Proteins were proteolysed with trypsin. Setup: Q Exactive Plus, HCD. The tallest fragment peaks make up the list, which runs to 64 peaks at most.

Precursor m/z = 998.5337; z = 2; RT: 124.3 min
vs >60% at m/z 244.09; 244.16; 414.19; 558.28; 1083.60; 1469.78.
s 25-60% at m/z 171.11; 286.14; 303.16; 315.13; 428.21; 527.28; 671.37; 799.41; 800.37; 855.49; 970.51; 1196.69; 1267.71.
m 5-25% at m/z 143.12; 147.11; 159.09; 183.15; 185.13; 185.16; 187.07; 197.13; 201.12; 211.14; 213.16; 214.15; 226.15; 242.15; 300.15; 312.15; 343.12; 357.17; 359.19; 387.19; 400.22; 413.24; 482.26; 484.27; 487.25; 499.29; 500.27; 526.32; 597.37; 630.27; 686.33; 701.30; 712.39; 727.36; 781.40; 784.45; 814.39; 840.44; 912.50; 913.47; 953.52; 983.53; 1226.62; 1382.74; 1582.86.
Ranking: {"VADQISDAILDALLAQDPK": 0.99}
PTMs: none | Elemental formula: C87H146N22O31 | Calculated mass: 1995.0524 Da | Mass error: +0.2 ppm | Intensity explained: 75% | Bond coverage: 17 of 18 | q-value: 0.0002 | Precursor neutral mass: 1995.053 Da
Marked peaks:
143.12  a2
147.11  y1
171.11  b2
185.13  internal AI
187.07  internal AD
201.12  internal IS
214.15  internal QI-28
226.15  y2-18
242.15  internal QI
244.09  internal DQ
244.16  y2
286.14  b3
300.15  internal DAI
315.13  internal ADQ
357.17  internal DQI
359.19  y3
387.19  internal ISDA
413.24  internal DAIL
414.19  b4
428.21  internal ADQI
487.25  y4
499.29  a5
527.28  b5
558.28  y5
671.37  y6
784.45  y7
800.37  b8
855.49  y8
970.51  y9
1083.60  y10
1196.69  y11
1267.71  y12
1382.74  y13
1469.78  y14
1582.86  y15